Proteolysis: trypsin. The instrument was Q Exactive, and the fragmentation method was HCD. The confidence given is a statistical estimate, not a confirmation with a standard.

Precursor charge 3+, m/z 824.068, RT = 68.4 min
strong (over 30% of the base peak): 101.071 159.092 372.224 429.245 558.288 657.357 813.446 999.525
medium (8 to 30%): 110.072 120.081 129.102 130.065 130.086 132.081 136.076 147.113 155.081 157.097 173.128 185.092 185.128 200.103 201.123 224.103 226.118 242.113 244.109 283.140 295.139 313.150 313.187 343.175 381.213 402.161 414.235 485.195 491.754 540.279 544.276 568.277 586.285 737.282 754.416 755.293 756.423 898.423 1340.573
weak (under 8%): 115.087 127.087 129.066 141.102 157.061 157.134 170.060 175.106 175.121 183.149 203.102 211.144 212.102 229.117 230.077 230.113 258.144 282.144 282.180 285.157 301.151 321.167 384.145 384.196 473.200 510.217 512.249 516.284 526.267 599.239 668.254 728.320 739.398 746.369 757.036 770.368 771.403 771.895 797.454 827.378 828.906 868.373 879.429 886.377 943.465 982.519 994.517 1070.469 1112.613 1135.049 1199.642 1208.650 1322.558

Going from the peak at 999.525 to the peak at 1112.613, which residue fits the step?
With a residue mass of 113.084, leucine or isoleucine (L/I) matches the gap of 113.088.

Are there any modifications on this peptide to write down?
No modifications to list.

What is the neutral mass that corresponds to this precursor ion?
2469.182 Da, where the mass equals 3 times (m/z − 1.00728).

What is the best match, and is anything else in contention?
#1 IAQTGDPSGAGDGGSSIWGVVEGPQK (confidence 99%)

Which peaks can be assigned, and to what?
147.113 is y(1); 372.224 is y(3); 429.245 is y(4); 558.288 is y(5); 657.357 is y(6); 756.423 is y(7); 813.446 is y(8); 999.525 is y(9); 1112.613 is y(10); 1199.642 is y(11); 185.128 is b(2); 313.187 is b(3); 414.235 is b(4); 586.285 is b(6); 770.368 is b(8); 898.423 is b(10); 1070.469 is b(12); 129.102 is y(1)-H2O; 130.086 is y(1)-NH3; 258.144 is y(2)-NH3; 540.279 is y(5)-H2O; 739.398 is y(7)-NH3; 491.754 is y(9)-NH3++; 568.277 is b(6)-H2O; 1340.573 is b(16)-H2O; 157.134 is a(2); 127.087 is int GP-CO; 129.066 is int GA; 155.081 is int GP; 157.097 is int GV; 173.128 is int SI-CO; 185.092 is int PS; 200.103 is int AQ; 201.123 is int SI; 212.102 is int QT-H2O; 224.103 is int PSG-H2O; 226.118 is int PQ; 229.117 is int VE; 230.077 is int GDG; 230.113 is int QT; 242.113 is int PSG; 244.109 is int WG; 283.140 is int GPQ; 301.151 is int AQT; 313.150 is int PSGA; 343.175 is int WGV; 402.161 is int QTGD; 101.071 is Q immonium; 159.092 is W immonium

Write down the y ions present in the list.
y1, y3, y4, y5, y6, y7, y8, y9, y10 and y11.

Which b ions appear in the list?
b2, b3, b4, b6, b8, b10 and b12.

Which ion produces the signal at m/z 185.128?
The ion observed at m/z 185.128 is b(2). It represents the first 2 residues (IA), charge 1+.